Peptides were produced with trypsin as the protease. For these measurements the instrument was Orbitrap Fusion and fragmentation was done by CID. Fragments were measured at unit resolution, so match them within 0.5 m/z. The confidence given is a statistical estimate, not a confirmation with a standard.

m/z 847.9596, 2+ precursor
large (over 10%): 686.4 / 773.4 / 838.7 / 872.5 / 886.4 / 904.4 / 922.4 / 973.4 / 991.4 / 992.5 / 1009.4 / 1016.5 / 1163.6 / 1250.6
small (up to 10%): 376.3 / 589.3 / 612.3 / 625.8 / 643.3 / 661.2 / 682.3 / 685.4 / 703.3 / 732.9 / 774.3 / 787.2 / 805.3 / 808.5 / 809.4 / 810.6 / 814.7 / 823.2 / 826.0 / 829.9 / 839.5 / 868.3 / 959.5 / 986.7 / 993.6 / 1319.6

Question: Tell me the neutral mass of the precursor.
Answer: 1693.905 Da; that is (m/z − 1.00728) times 2.

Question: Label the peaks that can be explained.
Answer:
376.3 → y1 +K[+229.1629]
589.3 → y4 +GGV
686.4 → y5 +P
773.4 → y6 +S
872.5 → y7 +V
959.5 → y8 +S
1016.5 → y9 +G
1163.6 → y10 +F
1250.6 → y11 +S
625.8 → y11^2
682.3 → y12^2 +I
732.9 → y13^2 +T
922.4 → b9
1009.4 → b10 +S
1319.6 → b14
661.2 → b6-H2O
805.3 → b8-H2O
904.4 → b9-H2O
991.4 → b10-H2O
838.7 → parent-H2O^2
774.3 → y6 iso1
992.5 → b10-H2O iso1

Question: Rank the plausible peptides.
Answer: TETISFGSVSPGGVK[+229.1629] [confident]